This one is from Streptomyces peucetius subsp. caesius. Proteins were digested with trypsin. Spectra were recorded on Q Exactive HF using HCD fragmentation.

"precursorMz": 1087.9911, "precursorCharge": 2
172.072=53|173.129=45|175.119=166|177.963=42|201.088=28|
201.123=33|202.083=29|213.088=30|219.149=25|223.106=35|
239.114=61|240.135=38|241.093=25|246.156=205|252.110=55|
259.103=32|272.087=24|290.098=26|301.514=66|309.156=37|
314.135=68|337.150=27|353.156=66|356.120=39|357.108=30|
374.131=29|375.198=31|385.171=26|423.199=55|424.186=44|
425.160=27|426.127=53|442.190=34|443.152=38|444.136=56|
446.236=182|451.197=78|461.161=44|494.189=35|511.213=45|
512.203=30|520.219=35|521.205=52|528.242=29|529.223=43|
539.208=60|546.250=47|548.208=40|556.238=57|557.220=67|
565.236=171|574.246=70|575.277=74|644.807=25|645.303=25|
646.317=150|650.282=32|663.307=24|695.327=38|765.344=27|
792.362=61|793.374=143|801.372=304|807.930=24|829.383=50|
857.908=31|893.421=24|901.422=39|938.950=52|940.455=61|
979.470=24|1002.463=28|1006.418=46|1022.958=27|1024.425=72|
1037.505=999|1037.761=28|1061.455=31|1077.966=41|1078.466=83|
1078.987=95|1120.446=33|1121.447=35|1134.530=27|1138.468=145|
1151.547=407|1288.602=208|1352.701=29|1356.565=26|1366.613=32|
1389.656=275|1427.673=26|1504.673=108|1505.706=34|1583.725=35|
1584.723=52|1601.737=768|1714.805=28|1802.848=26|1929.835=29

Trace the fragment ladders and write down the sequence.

Since the precursor at m/z 1087.9911 has charge 2+, its neutral mass is 2173.968 Da.

y ladder from the C-terminus, baseline water + proton = 19.018:
y1 175.119: +156.101 = R
y2 246.156: +71.037 = A
y3 375.198: +129.042 = E
y4 446.236: +71.038 = A
y5 575.277: +129.041 = E
y6 646.317: +71.040 = A
y7 793.374: +147.057 = F
y8 940.455: +147.081 = F
y9 1037.505: +97.050 = P
y10 1151.547: +114.042 = N
y11 1288.602: +137.055 = H
y12 1389.656: +101.054 = T
y13 1504.673: +115.017 = D
y14 1601.737: +97.064 = P
y15 1714.805: +113.068 = L/I
Last y ion to MH+: 460.17 = a gap, left open

b series, N-terminal residue first, counted from a proton (1.007):
b2 172.072: +171.065 = a gap consistent with G + N
b3 259.103: +87.031 = S
b4 374.131: +115.028 = D
b5 461.161: +87.030 = S
b6 574.246: +113.085 = L/I
b 1024.425: +450.179 = a gap, left open
b 1138.468: +114.043 = N
b 1929.835: +791.367 = a gap, left open
Beyond the last b ion, up to the whole peptide (MH+, less water): 227.13 = a gap consistent with A + R, or L/I + N, or Q + V

Combined: <gap 171.065>SDSLPDTHNPFFAEAEAR. These steps give only the mass of each gap. Any L could be I.

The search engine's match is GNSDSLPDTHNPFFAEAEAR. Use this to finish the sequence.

171.065 Da is GN, whose residues add up to 171.064.
Whole peptide: calculated 2173.966 Da, measured 2173.968.

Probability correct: 0.99
Peak identities:
m/z 1037.51: y9
m/z 1601.74: y14
m/z 1151.55: y10
m/z 801.37: y14++
m/z 1389.66: y12
m/z 1288.60: y11
m/z 246.16: y2
m/z 446.24: y4
m/z 565.24: int PDTHN
m/z 175.12: y1
m/z 646.32: y6
m/z 1138.47: b11
m/z 793.37: y7
m/z 1504.67: y13
m/z 1078.99: p-H2O++
m/z 451.20: int PDTH
m/z 575.28: y5
m/z 1024.43: b10
m/z 574.25: b6
m/z 314.14: int PDT
m/z 557.22: b6-NH3
m/z 353.16: int THN
m/z 792.36: y14-H2O++
m/z 940.46: y8
m/z 239.11: int TH
m/z 556.24: b6-H2O
m/z 444.14: b5-NH3
m/z 252.11: int HN
m/z 172.07: b2
m/z 1584.72: y14-NH3
m/z 546.25: a6
m/z 1006.42: b10-H2O
m/z 173.13: int SL-CO
m/z 461.16: b5
m/z 356.12: b4-H2O
m/z 901.42: y16++
m/z 695.33: y12++
m/z 443.15: b5-H2O
m/z 1583.73: y14-H2O
m/z 1121.45: b11-NH3
m/z 1120.45: b11-H2O
m/z 201.12: int SL
m/z 259.10: b3
m/z 857.91: y15++
m/z 375.20: y3
m/z 213.09: int PD
m/z 357.11: b4-NH3
m/z 1929.84: b18
m/z 374.13: b4
m/z 202.08: int NS
m/z 201.09: int AE
m/z 1714.81: y15
m/z 1002.46: y18++
m/z 765.34: b14++
m/z 1134.53: y10-NH3
m/z 290.10: int SDS
m/z 645.30: y11++ isotope
m/z 241.09: b3-H2O
m/z 644.81: y11++
m/z 272.09: int SDS-H2O